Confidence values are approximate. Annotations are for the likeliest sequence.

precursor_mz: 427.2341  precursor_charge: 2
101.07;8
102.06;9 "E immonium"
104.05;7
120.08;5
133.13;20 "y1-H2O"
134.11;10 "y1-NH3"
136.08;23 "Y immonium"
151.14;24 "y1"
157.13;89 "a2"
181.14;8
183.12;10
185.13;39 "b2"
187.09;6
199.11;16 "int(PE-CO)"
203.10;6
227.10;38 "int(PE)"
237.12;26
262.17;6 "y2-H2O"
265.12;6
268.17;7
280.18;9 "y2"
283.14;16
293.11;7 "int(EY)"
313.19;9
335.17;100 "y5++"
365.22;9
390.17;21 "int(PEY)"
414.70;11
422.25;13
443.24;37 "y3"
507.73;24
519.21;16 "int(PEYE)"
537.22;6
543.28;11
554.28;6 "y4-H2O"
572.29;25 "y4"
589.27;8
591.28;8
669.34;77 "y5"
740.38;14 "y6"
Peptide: LAPEYEK[+4.0251] (confidence 0.99)
Mods: a SILAC label on K7 | Chemical formula: C39H56[2H]4N8O13 | Monoisotopic mass: 852.4531 Da | Error: +0.7 ppm | Matched intensity: 74% | Backbone bonds with an ion: 6 of 6 | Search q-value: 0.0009 | From protein: Protein disulfide-isomerase A4 (PDIA4, P13667) | Position in protein: 212-218 | Stretches of unproven order: none

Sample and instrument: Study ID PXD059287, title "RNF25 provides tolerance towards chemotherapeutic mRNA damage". Biological source: Homo sapiens. The sample: strain: HAP1; material: cells; dose: 5 µM; time: 4 hours; extract: diGly (ubiquitin remnant) peptide enrichment. The protease here was trypsin. Spectra were recorded on Q Exactive Plus using HCD fragmentation.